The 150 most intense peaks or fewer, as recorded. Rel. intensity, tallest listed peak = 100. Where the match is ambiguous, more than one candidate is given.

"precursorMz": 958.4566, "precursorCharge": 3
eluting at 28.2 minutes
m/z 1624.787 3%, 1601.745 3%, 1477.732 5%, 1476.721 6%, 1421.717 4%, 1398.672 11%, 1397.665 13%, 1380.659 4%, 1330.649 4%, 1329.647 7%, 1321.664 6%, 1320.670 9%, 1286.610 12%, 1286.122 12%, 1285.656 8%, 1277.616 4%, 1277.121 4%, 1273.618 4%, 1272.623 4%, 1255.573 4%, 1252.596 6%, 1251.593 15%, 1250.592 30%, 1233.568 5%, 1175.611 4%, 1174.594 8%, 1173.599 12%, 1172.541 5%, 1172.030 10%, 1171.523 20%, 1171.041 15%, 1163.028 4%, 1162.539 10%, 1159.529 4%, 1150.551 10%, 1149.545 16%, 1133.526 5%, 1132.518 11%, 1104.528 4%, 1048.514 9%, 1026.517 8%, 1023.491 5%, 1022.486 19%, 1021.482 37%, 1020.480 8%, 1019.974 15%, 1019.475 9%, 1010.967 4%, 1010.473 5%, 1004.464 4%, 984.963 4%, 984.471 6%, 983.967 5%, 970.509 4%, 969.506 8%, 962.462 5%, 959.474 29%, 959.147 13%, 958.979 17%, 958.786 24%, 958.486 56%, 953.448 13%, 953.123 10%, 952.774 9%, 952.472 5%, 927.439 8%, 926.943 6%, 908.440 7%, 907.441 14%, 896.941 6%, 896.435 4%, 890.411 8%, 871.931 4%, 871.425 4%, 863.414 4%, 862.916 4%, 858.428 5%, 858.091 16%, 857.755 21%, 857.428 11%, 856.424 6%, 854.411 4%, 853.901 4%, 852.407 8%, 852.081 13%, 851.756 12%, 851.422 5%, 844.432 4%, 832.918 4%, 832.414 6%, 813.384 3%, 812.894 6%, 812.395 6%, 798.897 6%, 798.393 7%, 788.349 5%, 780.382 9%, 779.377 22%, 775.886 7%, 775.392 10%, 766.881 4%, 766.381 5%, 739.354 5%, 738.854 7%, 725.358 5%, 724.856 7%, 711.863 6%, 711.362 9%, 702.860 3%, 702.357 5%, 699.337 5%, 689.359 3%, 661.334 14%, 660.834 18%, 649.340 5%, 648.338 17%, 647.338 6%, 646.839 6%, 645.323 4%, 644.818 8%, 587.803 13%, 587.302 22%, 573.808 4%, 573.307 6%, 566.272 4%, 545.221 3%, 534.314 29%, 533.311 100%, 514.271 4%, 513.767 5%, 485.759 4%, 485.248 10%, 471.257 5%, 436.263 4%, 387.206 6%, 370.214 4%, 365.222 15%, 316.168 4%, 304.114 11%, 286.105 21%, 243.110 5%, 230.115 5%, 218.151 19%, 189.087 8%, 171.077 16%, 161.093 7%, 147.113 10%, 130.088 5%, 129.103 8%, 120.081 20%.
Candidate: STDPGSKDKGGELGFFTQNQMDPAFAK
Estimated probability: 99%
Intensity explained: 55% | Measured neutral mass: 2872.348 Da | Residues whose order the peaks leave open: S1-T2, P4-S6, K7-D8, K9-E12
Assignments: 533.311 is y5 | 1021.482 is y9 | 1250.592 is y11 | 534.314 is y5+i | 779.377 is y7 | 857.755 is y24^3+i | 286.105 is b3-H2O | 120.081 is imm. F | 1022.486 is y9+i | 218.151 is y2 | 648.338 is y6 | 858.091 is y24^3+2i | 171.077 is b2-H2O | 1149.545 is y10 | 1251.593 is y11+i | 1171.041 is b22^2 | 365.222 is y3 | 907.441 is y8 | 1397.665 is y12 | 304.114 is b3 | 1398.672 is y12+i | 1132.518 is y10-NH3 | 857.428 is y24^3 | 1150.551 is y10+i | 1162.539 is b22-NH3^2 | 147.113 is y1 | 780.382 is y7+i | 952.774 is parent-NH3^3 | 129.103 is y1-H2O | 189.087 is b2 | 890.411 is y8-NH3 | 927.439 is b18^2+i | 738.854 is b15^2 | 908.440 is y8+i | 1329.647 is b14 | 161.093 is a2 | 812.894 is b16^2+i | 984.471 is b19^2+i | 1476.721 is b15 | 926.943 is b18^2 | 1252.596 is y11+2i | 812.395 is b16^2 | 387.206 is PAFA internal | 952.472 is parent-H2O^3 | 739.354 is b15^2+i | 983.967 is b19^2 | 1233.568 is y11-NH3 | 1023.491 is y9+2i | 1133.526 is y10-NH3+i | 649.340 is y6+i | 230.115 is TQ internal | 130.088 is y1-NH3 | 243.110 is QN internal | 699.337 is y12^2 | 788.349 is b8 | 858.428 is y24^3+3i | 1477.732 is b15+i | 1004.464 is y9-NH3 | 862.916 is b17^2 | 1159.529 is b12 | 1273.618 is b13+i | 1277.121 is y24-NH3^2 | 853.901 is b17-H2O^2 | 370.214 is PGSK internal | 316.168 is PAF internal | 436.263 is y4 | 1272.623 is b13 | 863.414 is b17^2+i | 1277.616 is y24-NH3^2+i | 1380.659 is y12-NH3 | 1330.649 is b14+i | 566.272 is y10-H2O^2 | 545.221 is b6 | 1601.745 is y14

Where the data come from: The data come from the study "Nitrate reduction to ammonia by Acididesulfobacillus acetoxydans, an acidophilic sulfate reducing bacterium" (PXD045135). Organism: Acididesulfobacillus acetoxydans. Sample conditions: strain: DSM 29876; material: cells; medium: anoxic basal medium with glycerol and yeast extract; time: mid-exponential phase; treatment: nitrate as electron acceptor (20 mM nitrate). Digest: trypsin. Spectra from Orbitrap Exploris 480, fragmentation method HCD.